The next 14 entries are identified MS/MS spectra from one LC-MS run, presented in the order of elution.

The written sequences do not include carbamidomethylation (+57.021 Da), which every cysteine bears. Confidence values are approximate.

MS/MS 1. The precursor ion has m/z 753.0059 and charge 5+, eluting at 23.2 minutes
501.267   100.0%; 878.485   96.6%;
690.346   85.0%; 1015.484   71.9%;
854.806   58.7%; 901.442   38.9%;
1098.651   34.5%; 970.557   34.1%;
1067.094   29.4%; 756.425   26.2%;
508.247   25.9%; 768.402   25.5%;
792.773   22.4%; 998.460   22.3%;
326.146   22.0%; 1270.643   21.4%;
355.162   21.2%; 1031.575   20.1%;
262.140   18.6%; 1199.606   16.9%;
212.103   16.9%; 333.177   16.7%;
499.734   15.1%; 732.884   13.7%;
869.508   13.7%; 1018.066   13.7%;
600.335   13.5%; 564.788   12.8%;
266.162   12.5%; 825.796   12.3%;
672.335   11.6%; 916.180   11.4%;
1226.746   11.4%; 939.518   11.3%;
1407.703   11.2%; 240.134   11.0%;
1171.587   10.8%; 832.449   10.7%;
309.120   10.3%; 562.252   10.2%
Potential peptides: {"KPFSTEPNNLASVSSYRYSGIVHKKTLGVVPAADK": 0.90}
Modifications: none
Theoretical neutral mass: 3759.9948 Da
Precursor error: -0.4 ppm
What each peak is: y5+ = 501.267, y25+++ = 878.485, b6+ = 690.346, b9+ = 1015.484, y24+++ = 854.806, b8+ = 901.442, y11+ = 1098.651, y10+ = 970.557, y8+ = 756.425, b9++ = 508.247, y22+++ = 792.773, b9-NH3+ = 998.460, int(PNN) = 326.146, int(PAAD) = 355.162, y2+ = 262.140, b11+ = 1199.606, int(PN) = 212.103, y3+ = 333.177, b9-NH3++ = 499.734, y9+ = 869.508, y6+ = 600.335, b10++ = 564.788, int(HK) = 266.162, y23+++ = 825.796, b6-H2O+ = 672.335, y26+++ = 916.180, y12+ = 1226.746, int(PAA) = 240.134, int(PFSTE) = 562.252

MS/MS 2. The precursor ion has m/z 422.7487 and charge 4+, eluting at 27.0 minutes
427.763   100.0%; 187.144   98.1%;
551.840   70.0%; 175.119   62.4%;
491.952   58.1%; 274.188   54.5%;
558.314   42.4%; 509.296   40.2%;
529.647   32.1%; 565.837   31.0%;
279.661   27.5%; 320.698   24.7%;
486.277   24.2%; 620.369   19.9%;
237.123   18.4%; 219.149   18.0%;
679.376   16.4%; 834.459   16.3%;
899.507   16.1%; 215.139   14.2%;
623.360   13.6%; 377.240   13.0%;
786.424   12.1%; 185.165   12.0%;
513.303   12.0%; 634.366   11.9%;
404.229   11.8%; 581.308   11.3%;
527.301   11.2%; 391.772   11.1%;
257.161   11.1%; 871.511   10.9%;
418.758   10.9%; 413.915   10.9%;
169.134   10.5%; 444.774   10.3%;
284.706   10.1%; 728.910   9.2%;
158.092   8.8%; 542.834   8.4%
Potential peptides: {"TIVIRRDYLHFVR": 0.99}
Modifications: none
Theoretical neutral mass: 1686.9682 Da
Precursor error: -1.5 ppm
What each peak is: b7++ = 427.763, a2+ = 187.144, y1+ = 175.119, y11+++ = 491.952, y2+ = 274.188, y4+ = 558.314, b8++ = 509.296, y12+++ = 529.647, b9++ = 565.837, y4++ = 279.661, y10-NH3++ = 679.376, y6+ = 834.459, b2+ = 215.139, b10++ = 634.366, y3-NH3+ = 404.229, y2-NH3+ = 257.161, b7-H2O++ = 418.758, y11-NH3++ = 728.910, y1-NH3+ = 158.092

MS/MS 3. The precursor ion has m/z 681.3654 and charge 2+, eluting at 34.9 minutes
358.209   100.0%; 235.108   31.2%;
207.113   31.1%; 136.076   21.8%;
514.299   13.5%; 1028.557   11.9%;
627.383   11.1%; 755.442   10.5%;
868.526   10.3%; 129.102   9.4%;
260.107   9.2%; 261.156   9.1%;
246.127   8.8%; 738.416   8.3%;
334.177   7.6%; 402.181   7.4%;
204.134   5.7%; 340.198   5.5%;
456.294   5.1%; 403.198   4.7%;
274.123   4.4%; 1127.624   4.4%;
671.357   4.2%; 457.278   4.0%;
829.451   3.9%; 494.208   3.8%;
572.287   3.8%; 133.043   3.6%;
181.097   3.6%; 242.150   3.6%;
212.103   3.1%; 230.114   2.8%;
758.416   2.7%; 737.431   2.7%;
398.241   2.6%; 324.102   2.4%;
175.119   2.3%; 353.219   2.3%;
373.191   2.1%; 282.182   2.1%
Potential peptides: {"AYVCIQLGVPGGK": 0.99}
Modifications: only the fixed ones
Theoretical neutral mass: 1360.7173 Da
Precursor error: -0.8 ppm
From protein: Eukaryotic translation initiation factor 3 subunit F-1 (eIF3f1, Q9VN50)
Protein positions: 131-143
Protein's organism: Drosophila melanogaster
What each peak is: y4+ = 358.209, b2+ = 235.108, a2+ = 207.113, imm Y = 136.076, y6+ = 514.299, y10+ = 1028.557, y7+ = 627.383, y8+ = 755.442, y9+ = 868.526, y1-H2O+ = 129.102, int(VC) = 260.107, y3+ = 261.156, int(CI-CO) = 246.127, y8-NH3+ = 738.416, b3+ = 334.177, int(CIQ) = 402.181, y2+ = 204.134, y4-H2O+ = 340.198, int(CI) = 274.123, y11+ = 1127.624, y5+ = 457.278, b4+ = 494.208, imm C(cam) = 133.043, int(IQ) = 242.150, int(PGG) = 212.103, int(QLGV) = 398.241, int(VCI) = 373.191

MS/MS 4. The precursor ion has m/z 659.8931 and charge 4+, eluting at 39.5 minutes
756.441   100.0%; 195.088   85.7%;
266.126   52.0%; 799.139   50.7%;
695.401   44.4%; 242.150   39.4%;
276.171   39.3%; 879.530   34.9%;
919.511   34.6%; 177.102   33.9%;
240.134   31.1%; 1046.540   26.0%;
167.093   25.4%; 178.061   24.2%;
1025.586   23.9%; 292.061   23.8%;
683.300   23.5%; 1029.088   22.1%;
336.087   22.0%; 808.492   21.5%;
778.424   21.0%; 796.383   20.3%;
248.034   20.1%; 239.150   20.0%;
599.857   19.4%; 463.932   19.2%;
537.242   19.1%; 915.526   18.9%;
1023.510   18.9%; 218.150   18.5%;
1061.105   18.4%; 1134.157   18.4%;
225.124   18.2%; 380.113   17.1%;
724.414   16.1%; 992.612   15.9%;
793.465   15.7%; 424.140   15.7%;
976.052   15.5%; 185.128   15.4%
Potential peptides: {"IQKPLNILLVDSRVSRSTADIVAK": 0.90}
Modifications: none
Theoretical neutral mass: 2635.5385 Da
Precursor error: +1.8 ppm
From protein: Mevalonate kinase (Mvk, Q7K2V9)
Protein positions: 230-253
Protein's organism: Drosophila melanogaster
What each peak is: y21+++ = 756.441, y22+++ = 799.139, b2+ = 242.150, y19++ = 1029.088, y13+++ = 463.932, y17++ = 915.526, y2+ = 218.150, y21++ = 1134.157, b2-NH3+ = 225.124

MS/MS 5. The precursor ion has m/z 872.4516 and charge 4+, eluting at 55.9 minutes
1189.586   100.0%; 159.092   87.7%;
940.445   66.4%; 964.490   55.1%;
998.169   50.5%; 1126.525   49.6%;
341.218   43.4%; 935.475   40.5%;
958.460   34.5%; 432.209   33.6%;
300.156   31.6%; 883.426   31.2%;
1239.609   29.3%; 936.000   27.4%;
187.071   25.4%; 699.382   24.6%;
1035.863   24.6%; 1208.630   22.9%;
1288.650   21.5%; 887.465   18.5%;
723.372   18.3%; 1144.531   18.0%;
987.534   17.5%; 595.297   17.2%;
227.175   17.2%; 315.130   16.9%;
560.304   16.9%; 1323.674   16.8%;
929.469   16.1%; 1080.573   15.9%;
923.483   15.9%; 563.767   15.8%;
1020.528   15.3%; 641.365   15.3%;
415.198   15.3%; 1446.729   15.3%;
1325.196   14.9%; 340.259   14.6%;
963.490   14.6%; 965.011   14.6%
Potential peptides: {"GEIAGPPDTPYEGGKFVLEIKVPETYPFNPPK": 0.90}
Modifications: none
Theoretical neutral mass: 3485.7759 Da
Precursor error: +0.4 ppm
From protein: Ubiquitin-conjugating enzyme E2-22 kDa (Ubc4, P52486)
Protein positions: 41-72
Protein's organism: Drosophila melanogaster
What each peak is: y10+ = 1189.586, y3+ = 341.218, b3+ = 300.156, b2+ = 187.071, y6+ = 699.382, y11+ = 1288.650, y10++ = 595.297, y27+++ = 1020.528, y23++ = 1325.196, y8+ = 963.490

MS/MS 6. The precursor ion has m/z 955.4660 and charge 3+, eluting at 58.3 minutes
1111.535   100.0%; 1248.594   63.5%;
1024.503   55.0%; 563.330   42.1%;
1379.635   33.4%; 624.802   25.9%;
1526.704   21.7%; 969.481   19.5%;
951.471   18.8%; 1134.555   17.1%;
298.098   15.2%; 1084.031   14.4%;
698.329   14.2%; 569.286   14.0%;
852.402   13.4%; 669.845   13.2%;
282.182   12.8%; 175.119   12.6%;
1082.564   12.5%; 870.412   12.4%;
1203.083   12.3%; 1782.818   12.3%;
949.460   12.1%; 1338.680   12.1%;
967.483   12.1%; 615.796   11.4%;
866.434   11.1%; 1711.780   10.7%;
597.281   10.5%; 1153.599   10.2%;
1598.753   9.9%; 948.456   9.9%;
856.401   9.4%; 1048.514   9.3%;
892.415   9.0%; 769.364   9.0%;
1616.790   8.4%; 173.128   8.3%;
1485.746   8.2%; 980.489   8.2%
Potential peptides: {"VSICHTATVIANAFMHSGTTSDQFLR": 0.99}
Modifications: only the fixed ones
Theoretical neutral mass: 2863.3745 Da
Precursor error: +0.6 ppm
From protein: 26S proteasome non-ATPase regulatory subunit 1 (Rpn2, Q9V3P6)
Protein positions: 377-402
Protein's organism: Drosophila melanogaster
What each peak is: y10+ = 1111.535, y11+ = 1248.594, y9+ = 1024.503, y4+ = 563.330, y12+ = 1379.635, y11++ = 624.802, y13+ = 1526.704, b9+ = 969.481, b9-H2O+ = 951.471, y21++ = 1134.555, int(CH) = 298.098, y20++ = 1084.031, b6+ = 698.329, a5+ = 569.286, b8-H2O+ = 852.402, b13++ = 669.845, b3-H2O+ = 282.182, y1+ = 175.119, b10+ = 1082.564, b8+ = 870.412, y22++ = 1203.083, y16+ = 1782.818, b18++ = 949.460, b13+ = 1338.680, y8+ = 967.483, y11-H2O++ = 615.796, y7+ = 866.434, y15+ = 1711.780, b5+ = 597.281, b11+ = 1153.599, y17++ = 948.456, y15++ = 856.401, y19++ = 1048.514, b7+ = 769.364, b15+ = 1616.790, b14+ = 1485.746

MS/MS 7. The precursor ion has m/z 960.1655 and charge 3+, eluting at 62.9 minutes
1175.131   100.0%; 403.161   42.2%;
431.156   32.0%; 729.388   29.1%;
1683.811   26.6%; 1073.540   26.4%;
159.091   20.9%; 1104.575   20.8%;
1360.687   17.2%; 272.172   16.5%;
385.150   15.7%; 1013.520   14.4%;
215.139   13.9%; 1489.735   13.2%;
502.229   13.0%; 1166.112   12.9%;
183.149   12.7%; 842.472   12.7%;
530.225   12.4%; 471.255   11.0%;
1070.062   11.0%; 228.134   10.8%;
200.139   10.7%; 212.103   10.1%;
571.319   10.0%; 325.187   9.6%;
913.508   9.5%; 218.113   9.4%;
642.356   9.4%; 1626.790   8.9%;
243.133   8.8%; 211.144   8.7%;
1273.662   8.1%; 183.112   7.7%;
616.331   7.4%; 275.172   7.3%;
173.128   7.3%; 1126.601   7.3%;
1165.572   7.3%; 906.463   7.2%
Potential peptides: {"[Gln->pyro-Glu]-QDGFVPLLTLKGHESTVCALSAGLEPR": 0.99}
Modifications: cyclisation to pyroglutamate on the N-terminus
Theoretical neutral mass: 2877.4695 Da
Precursor error: +1.8 ppm
From protein: Phospholipase A2 activating protein homolog (Plap, Q9GUB1)
Protein positions: 95-121
Protein's organism: Drosophila melanogaster
What each peak is: y22++ = 1175.131, a4+ = 403.161, b4+ = 431.156, y7+ = 729.388, y16+ = 1683.811, y10+ = 1073.540, y13+ = 1360.687, y2+ = 272.172, y19++ = 1013.520, int(LT) = 215.139, y14+ = 1489.735, a5+ = 502.229, int(PL-CO) = 183.149, y8+ = 842.472, b5+ = 530.225, y20++ = 1070.062, y5+ = 571.319, y9+ = 913.508, y6+ = 642.356, y15+ = 1626.790, int(LE) = 243.133, int(PL) = 211.144, y12+ = 1273.662, y21++ = 1126.601, y17++ = 906.463

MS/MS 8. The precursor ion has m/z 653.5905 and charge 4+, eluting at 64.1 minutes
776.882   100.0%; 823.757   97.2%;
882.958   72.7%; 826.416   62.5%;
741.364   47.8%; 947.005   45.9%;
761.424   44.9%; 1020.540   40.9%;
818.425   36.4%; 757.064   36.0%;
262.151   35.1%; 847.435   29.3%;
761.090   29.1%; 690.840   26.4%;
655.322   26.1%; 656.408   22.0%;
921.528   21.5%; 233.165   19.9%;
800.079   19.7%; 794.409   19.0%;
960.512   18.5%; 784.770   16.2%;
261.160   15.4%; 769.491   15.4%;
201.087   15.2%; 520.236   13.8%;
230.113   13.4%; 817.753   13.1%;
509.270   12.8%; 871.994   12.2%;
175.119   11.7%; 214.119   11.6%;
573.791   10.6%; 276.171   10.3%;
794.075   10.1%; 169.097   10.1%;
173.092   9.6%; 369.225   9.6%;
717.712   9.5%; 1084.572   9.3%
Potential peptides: {"AAAETQFKLVATAYEILRDEESR": 0.99}
Modifications: none
Theoretical neutral mass: 2610.3289 Da
Precursor error: +1.5 ppm
From protein: DnaJ homolog subfamily C member 25 homolog (CG7872, Q9VXT2)
Protein positions: 70-92
Protein's organism: Drosophila melanogaster
What each peak is: y13++ = 776.882, y21+++ = 823.757, y15++ = 882.958, y14++ = 826.416, y12++ = 741.364, y16++ = 947.005, y17++ = 1020.540, y19+++ = 757.064, y2+ = 262.151, b8+ = 847.435, y11++ = 690.840, y10++ = 655.322, y20+++ = 800.079, b9+ = 960.512, int(AE) = 201.087, y4+ = 520.236, int(TQ) = 230.113, y8++ = 509.270, y1+ = 175.119, b3+ = 214.119, y9++ = 573.791, int(FK) = 276.171, int(AT) = 173.092, y18++ = 1084.572

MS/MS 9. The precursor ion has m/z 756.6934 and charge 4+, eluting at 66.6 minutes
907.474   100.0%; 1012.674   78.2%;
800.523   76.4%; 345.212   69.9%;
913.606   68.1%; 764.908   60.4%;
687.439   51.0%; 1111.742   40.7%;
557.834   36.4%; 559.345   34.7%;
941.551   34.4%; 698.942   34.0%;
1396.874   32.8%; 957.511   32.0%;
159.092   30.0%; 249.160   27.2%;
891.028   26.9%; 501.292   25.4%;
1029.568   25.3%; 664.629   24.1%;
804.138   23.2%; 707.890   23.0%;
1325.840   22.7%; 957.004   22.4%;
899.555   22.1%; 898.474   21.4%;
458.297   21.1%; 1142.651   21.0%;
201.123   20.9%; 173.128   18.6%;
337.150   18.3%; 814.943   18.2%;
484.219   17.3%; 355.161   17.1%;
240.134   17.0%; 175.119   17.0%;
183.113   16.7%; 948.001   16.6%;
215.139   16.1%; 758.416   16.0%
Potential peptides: {"[Gln->pyro-Glu]-QVGSFKKGTILTGNNVADVVVILKTLPTK": 0.99}
Modifications: cyclisation to pyroglutamate on the N-terminus
Theoretical neutral mass: 3022.7431 Da
Precursor error: +0.5 ppm
From protein: Interleukin enhancer-binding factor 2 homolog (CG5641, Q9VG73)
Protein positions: 105-133
Protein's organism: Drosophila melanogaster
What each peak is: b18++ = 907.474, y9+ = 1012.674, y7+ = 800.523, y3+ = 345.212, y8+ = 913.606, b15++ = 764.908, y6+ = 687.439, y10+ = 1111.742, y5+ = 559.345, y18++ = 941.551, y13++ = 698.942, y13+ = 1396.874, b19++ isotope = 957.511, y17++ = 891.028, b10+ = 1029.568, b14++ = 707.890, y12+ = 1325.840, b19++ = 957.004, b9-H2O+ = 898.474, y4+ = 458.297, b11+ = 1142.651, b4-H2O+ = 337.150, b5-H2O+ = 484.219, b4+ = 355.161, a3+ = 240.134, a2+ = 183.113, b19-H2O++ = 948.001, int(TI) = 215.139, b7+ = 758.416

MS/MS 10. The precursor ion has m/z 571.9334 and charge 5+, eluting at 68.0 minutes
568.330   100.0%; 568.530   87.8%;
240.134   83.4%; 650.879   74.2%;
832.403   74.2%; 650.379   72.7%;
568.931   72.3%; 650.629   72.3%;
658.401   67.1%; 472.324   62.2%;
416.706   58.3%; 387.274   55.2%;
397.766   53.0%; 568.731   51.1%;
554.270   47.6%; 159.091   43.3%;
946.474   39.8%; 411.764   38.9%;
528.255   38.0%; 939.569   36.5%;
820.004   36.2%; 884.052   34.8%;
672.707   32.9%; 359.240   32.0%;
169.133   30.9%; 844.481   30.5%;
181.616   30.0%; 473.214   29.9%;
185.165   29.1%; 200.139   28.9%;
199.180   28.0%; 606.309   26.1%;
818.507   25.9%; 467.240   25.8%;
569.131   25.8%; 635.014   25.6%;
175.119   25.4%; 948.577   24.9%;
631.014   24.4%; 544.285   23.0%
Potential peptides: {"EKVTRIILAVFRNLIEKPEDSSVAK": 0.90}
Modifications: none
Theoretical neutral mass: 2854.6280 Da
Precursor error: +0.9 ppm
From protein: V-type proton ATPase subunit H (VhaSFD, Q9V3J1)
Protein positions: 258-282
Protein's organism: Drosophila melanogaster
What each peak is: precursor-H2O^5 = 568.330, precursor-NH3^5 = 568.530, b2-H2O+ = 240.134, y8+ = 832.403, precursor-NH3^5 2nd isotope = 568.931, y8++ = 416.706, precursor-NH3^5 isotope = 568.731, b7-H2O++ = 411.764, b16-H2O++ = 939.569, b15++ = 884.052, y18+++ = 672.707, y2-H2O+ = 200.139, y6+ = 606.309, b14-H2O++ = 818.507, precursor-NH3^5 3rd isotope = 569.131, y17+++ = 635.014, b16++ = 948.577

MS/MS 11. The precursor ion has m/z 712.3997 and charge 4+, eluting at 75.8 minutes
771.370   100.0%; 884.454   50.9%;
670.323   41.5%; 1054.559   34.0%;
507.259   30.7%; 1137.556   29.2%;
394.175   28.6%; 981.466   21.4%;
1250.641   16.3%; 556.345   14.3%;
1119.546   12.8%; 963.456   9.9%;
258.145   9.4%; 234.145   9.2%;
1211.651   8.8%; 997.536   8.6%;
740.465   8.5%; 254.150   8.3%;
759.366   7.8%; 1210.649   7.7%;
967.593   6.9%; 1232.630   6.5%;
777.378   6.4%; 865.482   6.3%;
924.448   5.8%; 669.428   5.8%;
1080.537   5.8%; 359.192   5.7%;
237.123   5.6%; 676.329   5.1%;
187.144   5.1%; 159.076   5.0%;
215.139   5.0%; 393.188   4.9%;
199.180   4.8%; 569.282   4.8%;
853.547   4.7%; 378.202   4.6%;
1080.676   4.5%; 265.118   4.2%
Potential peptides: {"GPVLCWIHAIEAYQKLNIALPVNVK": 0.90}
Modifications: only the fixed ones
Theoretical neutral mass: 2845.5677 Da
Precursor error: +0.7 ppm
From protein: Carnosine dipeptidase 2, isoform A (Cndp2, Q8MT58)
Protein positions: 139-163
Protein's organism: Drosophila melanogaster
What each peak is: y5+ = 556.345, y7+ = 740.465, b3+ = 254.150, y9+ = 967.593, y6+ = 669.428, y8+ = 853.547, y10+ = 1080.676

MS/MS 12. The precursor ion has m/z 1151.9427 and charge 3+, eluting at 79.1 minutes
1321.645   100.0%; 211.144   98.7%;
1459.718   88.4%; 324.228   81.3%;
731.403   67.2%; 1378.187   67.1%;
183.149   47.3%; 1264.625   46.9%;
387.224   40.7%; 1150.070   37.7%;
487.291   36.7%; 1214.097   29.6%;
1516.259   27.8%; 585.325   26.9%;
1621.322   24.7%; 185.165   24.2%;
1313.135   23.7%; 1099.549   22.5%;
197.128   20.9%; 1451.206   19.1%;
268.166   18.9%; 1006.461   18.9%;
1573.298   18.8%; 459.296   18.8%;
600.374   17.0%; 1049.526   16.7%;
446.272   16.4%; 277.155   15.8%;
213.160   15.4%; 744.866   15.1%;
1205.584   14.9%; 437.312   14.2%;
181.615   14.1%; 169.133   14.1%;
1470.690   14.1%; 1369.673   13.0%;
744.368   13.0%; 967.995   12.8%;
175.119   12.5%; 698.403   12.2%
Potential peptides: {"LVPLLYLNTQTTYSVLFPIRDCDVGEAVTR": 0.90}
Modifications: only the fixed ones
Theoretical neutral mass: 3452.8014 Da
Precursor error: +1.4 ppm
From protein: LD38689p (TTLL12, Q7JVG6)
Protein positions: 182-211
Protein's organism: Drosophila melanogaster
What each peak is: y23++ = 1321.645, int(PL) = 211.144, y25++ = 1459.718, int(PLL) = 324.228, y7+ = 731.403, y24++ = 1378.187, int(PL-CO) = 183.149, y22++ = 1264.625, y20++ = 1150.070, int(PLLY) = 487.291, y21++ = 1214.097, y26++ = 1516.259, y28++ = 1621.322, a2+ = 185.165, y23-NH3++ = 1313.135, y19++ = 1099.549, int(VP) = 197.128, y25-NH3++ = 1451.206, y9+ = 1006.461, int(PLLYL) = 600.374, y4+ = 446.272, int(LY) = 277.155, b2+ = 213.160, y13++ isotope = 744.866, y21-NH3++ = 1205.584, int(VP-CO) = 169.133, y13-NH3+ = 1470.690, y24-NH3++ = 1369.673, y13++ = 744.368, y1+ = 175.119

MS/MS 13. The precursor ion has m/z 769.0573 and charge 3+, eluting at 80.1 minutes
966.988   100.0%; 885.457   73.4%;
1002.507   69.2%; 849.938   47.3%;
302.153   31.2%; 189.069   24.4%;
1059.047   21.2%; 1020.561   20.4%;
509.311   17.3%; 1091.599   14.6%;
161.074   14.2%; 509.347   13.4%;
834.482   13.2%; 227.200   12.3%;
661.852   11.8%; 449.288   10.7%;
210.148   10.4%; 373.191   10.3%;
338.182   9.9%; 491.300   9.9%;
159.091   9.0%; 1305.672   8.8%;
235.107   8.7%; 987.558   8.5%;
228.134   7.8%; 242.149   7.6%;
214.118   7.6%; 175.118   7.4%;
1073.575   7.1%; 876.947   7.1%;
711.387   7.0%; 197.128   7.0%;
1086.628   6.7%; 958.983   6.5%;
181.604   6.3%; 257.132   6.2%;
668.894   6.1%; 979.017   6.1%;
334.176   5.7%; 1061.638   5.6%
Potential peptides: {"GMLAYAYNVTMSLIQNRGFR": 0.90}
Modifications: none
Theoretical neutral mass: 2304.1507 Da
Precursor error: -0.3 ppm
From protein: 26S proteasome non-ATPase regulatory subunit 1 (Rpn2, Q9V3P6)
Protein positions: 175-194
Protein's organism: Drosophila melanogaster
What each peak is: y16++ = 966.988, y15++ = 885.457, y17++ = 1002.507, y14++ = 849.938, b3+ = 302.153, b2+ = 189.069, y18++ = 1059.047, a2+ = 161.074, y11++ = 661.852, b4+ = 373.191, y11-NH3+ = 1305.672, int(AY) = 235.107, int(IQ) = 242.149, int(NV) = 214.118, y1+ = 175.118, y9-NH3+ = 1073.575, y15-NH3++ = 876.947, y12++ = 711.387

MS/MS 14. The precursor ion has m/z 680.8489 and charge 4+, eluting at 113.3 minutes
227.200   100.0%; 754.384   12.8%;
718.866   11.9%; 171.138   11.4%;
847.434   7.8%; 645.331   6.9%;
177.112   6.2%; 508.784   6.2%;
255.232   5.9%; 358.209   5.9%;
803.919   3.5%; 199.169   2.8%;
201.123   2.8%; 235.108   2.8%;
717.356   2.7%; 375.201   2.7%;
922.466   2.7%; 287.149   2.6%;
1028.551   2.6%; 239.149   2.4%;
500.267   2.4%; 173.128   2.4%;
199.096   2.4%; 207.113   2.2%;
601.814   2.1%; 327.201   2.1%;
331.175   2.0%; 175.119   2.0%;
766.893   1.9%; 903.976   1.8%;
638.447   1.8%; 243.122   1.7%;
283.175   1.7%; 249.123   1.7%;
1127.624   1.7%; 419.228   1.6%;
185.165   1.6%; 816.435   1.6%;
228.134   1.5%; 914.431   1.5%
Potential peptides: {"FEGHTKDVLSVAFSADNRQIVSGSR": 0.90}
Modifications: none
Theoretical neutral mass: 2719.3678 Da
Precursor error: -0.5 ppm
From protein: Small ribosomal subunit protein RACK1 (Rack1, O18640)
Protein positions: 102-126
Protein's organism: Drosophila melanogaster
What each peak is: y14++ = 754.384, y13++ = 718.866, y16++ = 847.434, y12++ = 645.331, y9++ = 508.784, y15++ = 803.919, y9-NH3++ = 500.267, y11++ = 601.814, y1+ = 175.119, y17++ = 903.976, a2+ = 249.123, b8+ = 914.431

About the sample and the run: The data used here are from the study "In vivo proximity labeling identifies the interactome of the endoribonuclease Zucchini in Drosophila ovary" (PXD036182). Organism(s): Drosophila melanogaster. TurboID proximity labeling in Drosophila ovaries was used to map the proximal proteome of the piRNA biogenesis endoribonuclease Zucchini (Zuc). Biotinylated peptides from ovaries expressing Zuc-TurboID were compared with a control TurboID construct, here a nuclear export signal (NES) TurboID. The protease here was trypsin. The instrument was Orbitrap Eclipse, and the fragmentation method was HCD.